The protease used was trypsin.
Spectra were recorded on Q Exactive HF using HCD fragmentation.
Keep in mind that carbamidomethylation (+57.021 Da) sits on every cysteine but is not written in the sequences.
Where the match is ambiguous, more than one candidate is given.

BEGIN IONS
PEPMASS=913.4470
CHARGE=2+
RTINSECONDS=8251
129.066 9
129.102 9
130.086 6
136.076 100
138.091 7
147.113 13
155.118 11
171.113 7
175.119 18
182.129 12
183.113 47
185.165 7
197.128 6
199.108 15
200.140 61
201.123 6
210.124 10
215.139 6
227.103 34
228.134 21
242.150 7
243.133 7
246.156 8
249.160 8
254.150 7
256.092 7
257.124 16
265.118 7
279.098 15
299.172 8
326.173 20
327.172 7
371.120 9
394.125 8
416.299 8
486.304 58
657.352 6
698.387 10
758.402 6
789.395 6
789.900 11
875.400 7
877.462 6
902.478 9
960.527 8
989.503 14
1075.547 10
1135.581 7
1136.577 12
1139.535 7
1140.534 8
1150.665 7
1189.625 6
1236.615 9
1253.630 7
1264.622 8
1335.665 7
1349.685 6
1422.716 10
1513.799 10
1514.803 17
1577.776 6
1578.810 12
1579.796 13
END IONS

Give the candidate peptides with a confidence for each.
GAQFSAQFSGFPDPTIR - near certain

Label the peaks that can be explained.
{"175.119": "y1+ +R", "486.304": "y4+ +PTI", "698.387": "y6+ +PD", "902.478": "y8+ +GF", "989.503": "y9+ +S", "1136.577": "y10+ +F", "1264.622": "y11+ +Q", "1335.665": "y12+ +A", "1422.716": "y13+ +S", "129.066": "b2+ +GA", "257.124": "b3+ +Q"}

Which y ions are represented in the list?
y1, y4, y6, y8, y9, y10, y11, y12 and y13.

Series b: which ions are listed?
b2 and b3.

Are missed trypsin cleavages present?
There are none.